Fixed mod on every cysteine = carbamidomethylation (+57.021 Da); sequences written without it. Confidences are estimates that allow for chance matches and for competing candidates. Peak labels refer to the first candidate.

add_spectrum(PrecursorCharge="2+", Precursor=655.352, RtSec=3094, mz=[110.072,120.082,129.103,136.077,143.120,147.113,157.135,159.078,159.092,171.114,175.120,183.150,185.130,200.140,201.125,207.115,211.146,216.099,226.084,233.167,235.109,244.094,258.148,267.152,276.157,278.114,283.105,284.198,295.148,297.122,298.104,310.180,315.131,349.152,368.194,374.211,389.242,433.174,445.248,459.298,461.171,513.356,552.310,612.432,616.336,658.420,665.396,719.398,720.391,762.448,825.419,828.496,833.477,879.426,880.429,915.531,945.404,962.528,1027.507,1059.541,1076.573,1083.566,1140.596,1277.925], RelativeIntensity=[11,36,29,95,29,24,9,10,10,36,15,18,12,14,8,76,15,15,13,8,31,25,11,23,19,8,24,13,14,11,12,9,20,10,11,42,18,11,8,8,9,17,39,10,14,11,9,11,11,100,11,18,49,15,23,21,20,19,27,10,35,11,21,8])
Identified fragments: y6 762.448 | imm Y 136.077 | a2 207.115 | y7 833.477 | internal-PIY 374.211 | y4 552.310 | b2 235.109 | y1-H2O 129.103 | y1 147.113 | y2 276.157 | y3 389.242 | internal-PIYIE 616.336 | y2-H2O 258.148 | b3 349.152 | y5 665.396 | internal-APIY 445.248
Best hit: AYNQAPIYIEK [0.99]
Formula: C61H92N14O18 | Monoisotopic mass: 1308.6714 Da | Backbone bonds with an ion: 9 of 10 | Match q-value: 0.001

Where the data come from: The proteins had been digested by trypsin. Spectra were acquired by HCD fragmentation; the instrument was Orbitrap Fusion Lumos.